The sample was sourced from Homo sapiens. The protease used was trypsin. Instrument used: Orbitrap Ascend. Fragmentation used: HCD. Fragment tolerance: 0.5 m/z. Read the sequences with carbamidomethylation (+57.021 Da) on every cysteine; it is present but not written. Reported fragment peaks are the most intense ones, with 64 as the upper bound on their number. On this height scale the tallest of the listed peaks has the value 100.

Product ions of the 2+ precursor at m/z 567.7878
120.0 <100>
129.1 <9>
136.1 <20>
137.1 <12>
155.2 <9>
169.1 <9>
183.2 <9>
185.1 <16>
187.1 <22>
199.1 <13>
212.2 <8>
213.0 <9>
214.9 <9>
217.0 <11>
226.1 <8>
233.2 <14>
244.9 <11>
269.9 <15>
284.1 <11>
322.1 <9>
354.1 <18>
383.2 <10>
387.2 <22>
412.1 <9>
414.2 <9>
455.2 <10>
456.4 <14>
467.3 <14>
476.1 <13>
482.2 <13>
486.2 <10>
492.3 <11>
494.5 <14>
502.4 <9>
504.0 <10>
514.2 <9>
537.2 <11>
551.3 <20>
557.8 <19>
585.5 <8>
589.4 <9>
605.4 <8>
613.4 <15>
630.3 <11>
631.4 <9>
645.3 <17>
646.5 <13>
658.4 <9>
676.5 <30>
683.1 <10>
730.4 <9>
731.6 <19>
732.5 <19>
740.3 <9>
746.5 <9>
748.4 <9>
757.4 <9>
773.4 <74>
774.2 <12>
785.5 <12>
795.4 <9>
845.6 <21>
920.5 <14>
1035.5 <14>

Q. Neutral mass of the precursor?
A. Taking the proton mass 1.00728 off the m/z and then multiplying by 2 gives 1133.561 Da.

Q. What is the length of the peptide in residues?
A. It has 9 residues.

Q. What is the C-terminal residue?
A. Lysine (K)

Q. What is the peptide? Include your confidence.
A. VDFPATWYK[+8.0142] (99%)

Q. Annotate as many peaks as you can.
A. 155.2 is y1, 605.4 is y4, 676.5 is y5, 773.4 is y6, 920.5 is y7, 1035.5 is y8, 214.9 is b2, 658.4 is y5-H2O, 613.4 is b6-H2O, 187.1 is a2, 120.0 is immonium F, 136.1 is immonium Y

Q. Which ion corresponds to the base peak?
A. Ion: immonium F. m/z: 120.0. Corresponds to the immonium ion of phenylalanine.

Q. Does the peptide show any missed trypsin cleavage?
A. No.

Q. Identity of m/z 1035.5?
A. m/z 1035.5 is assigned as y8, that is, the last 8 residues (DFPATWYK), charge 1+.